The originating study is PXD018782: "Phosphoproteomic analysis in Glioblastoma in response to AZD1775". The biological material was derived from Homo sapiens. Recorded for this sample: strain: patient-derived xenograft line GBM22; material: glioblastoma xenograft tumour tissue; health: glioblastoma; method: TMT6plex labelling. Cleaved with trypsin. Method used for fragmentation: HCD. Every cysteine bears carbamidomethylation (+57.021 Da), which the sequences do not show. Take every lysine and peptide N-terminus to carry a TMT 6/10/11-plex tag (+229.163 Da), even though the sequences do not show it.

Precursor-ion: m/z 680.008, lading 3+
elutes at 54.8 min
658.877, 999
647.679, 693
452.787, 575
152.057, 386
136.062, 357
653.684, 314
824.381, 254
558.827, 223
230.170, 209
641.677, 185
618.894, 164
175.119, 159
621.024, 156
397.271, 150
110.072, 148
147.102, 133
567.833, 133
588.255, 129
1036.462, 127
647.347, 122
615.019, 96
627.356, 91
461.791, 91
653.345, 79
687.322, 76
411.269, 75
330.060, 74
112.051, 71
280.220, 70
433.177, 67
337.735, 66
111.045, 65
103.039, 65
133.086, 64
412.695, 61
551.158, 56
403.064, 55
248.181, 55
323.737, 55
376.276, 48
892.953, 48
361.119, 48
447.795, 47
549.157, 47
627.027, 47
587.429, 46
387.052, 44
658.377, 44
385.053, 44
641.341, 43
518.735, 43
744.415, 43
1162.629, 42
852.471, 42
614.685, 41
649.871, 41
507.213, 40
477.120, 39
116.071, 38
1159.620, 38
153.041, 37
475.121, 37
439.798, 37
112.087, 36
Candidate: KSFT[Phospho]PDHVVY[Phospho]AR
Estimated confidence: high
Also possible: n/a
Mods: phosphorylation on T4 and phosphorylation on Y10 | Molecular formula: C81[13C]8H140N20[15N]2O28P2 | Calculated monoisotopic mass: 2036.9892 Da | Matched intensity: 30% | Measured neutral mass: 2037.002 Da | Stretches of unproven order: P5-D6, V9-A11
Identified fragments:
658.877, 999 <?>
647.679, 693 <?>
452.787, 575 <b4-H3PO4++>
152.057, 386 <?>
136.062, 357 <?>
653.684, 314 <?>
824.381, 254 <y6>
558.827, 223 <b6-H3PO4++>
230.170, 209 <intact tag>
641.677, 185 <?>
618.894, 164 <?>
175.119, 159 <y1>
621.024, 156 <?>
397.271, 150 <?>
110.072, 148 <Imm-H>
147.102, 133 <?>
567.833, 133 <?>
588.255, 129 <y4>
1036.462, 127 <y8>
647.347, 122 <precursor-H3PO4+++>
615.019, 96 <?>
627.356, 91 <b7-H3PO4++>
461.791, 91 <?>
653.345, 79 <?>
687.322, 76 <y5>
411.269, 75 <b3++>
330.060, 74 <?>
112.051, 71 <?>
280.220, 70 <?>
433.177, 67 <?>
337.735, 66 <b2++>
111.045, 65 <?>
103.039, 65 <?>
133.086, 64 <?>
412.695, 61 <y6++>
551.158, 56 <?>
403.064, 55 <?>
248.181, 55 <?>
323.737, 55 <?>
376.276, 48 <?>
892.953, 48 <?>
361.119, 48 <?>
447.795, 47 <?>
549.157, 47 <?>
627.027, 47 <?>
587.429, 46 <b1>
387.052, 44 <?>
658.377, 44 <?>
385.053, 44 <?>
641.341, 43 <?>
518.735, 43 <y8++>
744.415, 43 <?>
1162.629, 42 <?>
852.471, 42 <?>
614.685, 41 <?>
649.871, 41 <?>
507.213, 40 <?>
477.120, 39 <?>
116.071, 38 <?>
1159.620, 38 <?>
153.041, 37 <?>
475.121, 37 <?>
439.798, 37 <?>
112.087, 36 <Imm-R-NH3>